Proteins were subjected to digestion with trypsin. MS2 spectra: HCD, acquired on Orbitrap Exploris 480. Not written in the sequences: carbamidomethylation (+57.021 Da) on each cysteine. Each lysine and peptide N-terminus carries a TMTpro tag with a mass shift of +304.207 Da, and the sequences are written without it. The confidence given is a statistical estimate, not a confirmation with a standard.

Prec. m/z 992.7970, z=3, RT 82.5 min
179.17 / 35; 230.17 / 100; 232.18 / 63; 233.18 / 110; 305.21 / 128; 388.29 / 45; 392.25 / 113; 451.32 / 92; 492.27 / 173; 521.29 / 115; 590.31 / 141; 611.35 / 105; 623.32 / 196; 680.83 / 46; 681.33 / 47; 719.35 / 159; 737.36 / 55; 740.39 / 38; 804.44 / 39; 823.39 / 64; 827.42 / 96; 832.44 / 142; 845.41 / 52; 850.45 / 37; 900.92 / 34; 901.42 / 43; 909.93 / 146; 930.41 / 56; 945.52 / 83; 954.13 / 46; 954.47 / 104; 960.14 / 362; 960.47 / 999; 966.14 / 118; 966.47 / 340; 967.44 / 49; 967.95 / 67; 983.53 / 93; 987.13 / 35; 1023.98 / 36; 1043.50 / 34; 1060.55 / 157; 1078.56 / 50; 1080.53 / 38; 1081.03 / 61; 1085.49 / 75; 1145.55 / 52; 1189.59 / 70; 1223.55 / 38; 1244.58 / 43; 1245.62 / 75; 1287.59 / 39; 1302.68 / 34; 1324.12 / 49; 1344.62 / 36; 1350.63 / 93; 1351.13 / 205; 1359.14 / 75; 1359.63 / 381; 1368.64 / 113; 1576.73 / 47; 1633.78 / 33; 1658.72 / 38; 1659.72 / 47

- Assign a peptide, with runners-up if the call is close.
  SES[+79.9663]ELIDELSEDFDRSECK
Certainty: 99%
Other possibilities: -

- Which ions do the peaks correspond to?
  305.21 [cleaved tag] | 392.25 [b1] | 451.32 [y1] | 492.27 [y5²⁺] | 521.29 [b2] | 590.31 [b3-H3PO4] | 611.35 [y2] | 623.32 [y7²⁺] | 680.83 [y8²⁺] | 681.33 [y8²⁺ 13C] | 719.35 [b4-H3PO4] | 740.39 [y3] | 827.42 [y4] | 832.44 [b5-H3PO4] | 845.41 [y11²⁺] | 900.92 [y12-H2O²⁺] | 901.42 [y12-NH3²⁺] | 909.93 [y12²⁺] | 930.41 [b5] | 945.52 [b6-H3PO4] | 960.14 [precursor-H3PO4³⁺] | 960.47 [precursor-H3PO4³⁺ 13C] | 967.44 [y13²⁺] | 967.95 [y13²⁺ 13C] | 983.53 [y5] | 987.13 [precursor-NH3³⁺] | 1023.98 [y14²⁺] | 1043.50 [b6] | 1060.55 [b7-H3PO4] | 1080.53 [y15²⁺] | 1081.03 [y15²⁺ 13C] | 1189.59 [b8-H3PO4] | 1245.62 [y7] | 1302.68 [b9-H3PO4] | 1576.73 [y10] | 1633.78 [b12-H3PO4]

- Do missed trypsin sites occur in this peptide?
  1, located after R15.

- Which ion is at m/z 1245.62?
  The ion y7 accounts for m/z 1245.62: the last 7 residues (FDRSECK), charge 1+.

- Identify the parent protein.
  Calpastatin (CAST, P20810), residues 364 to 382.

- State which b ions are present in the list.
  b1, b2, b5 and b6.